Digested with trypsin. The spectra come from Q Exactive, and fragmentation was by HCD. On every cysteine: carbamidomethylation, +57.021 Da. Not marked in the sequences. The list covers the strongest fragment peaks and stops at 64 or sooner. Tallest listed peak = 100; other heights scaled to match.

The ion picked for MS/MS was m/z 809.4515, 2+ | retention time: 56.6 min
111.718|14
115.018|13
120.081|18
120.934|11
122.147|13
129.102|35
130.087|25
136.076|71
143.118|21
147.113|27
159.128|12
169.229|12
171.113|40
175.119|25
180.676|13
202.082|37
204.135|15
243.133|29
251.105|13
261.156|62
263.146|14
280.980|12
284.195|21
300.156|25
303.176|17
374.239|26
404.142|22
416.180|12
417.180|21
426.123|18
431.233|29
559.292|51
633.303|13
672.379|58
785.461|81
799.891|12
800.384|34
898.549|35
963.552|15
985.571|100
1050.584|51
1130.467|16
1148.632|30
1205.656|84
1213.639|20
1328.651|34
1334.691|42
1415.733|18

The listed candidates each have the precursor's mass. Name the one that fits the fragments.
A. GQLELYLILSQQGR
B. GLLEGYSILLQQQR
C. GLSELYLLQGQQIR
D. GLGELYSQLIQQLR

B, peptide GLLEGYSILLQQQR. How many b and y ions does each candidate match? 1 for A, 13 for B, 2 for C and 5 for D.

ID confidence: confident, 99%
Ions assigned:
m/z 175.119: y1
m/z 303.176: y2
m/z 431.233: y3
m/z 559.292: y4
m/z 672.379: y5
m/z 785.461: y6
m/z 898.549: y7
m/z 985.571: y8
m/z 1148.632: y9
m/z 1205.656: y10
m/z 1334.691: y11
m/z 171.113: b2
m/z 284.195: b3
m/z 143.118: a2
m/z 243.133: LE internal
m/z 300.156: LEG internal
m/z 136.076: imm(Y)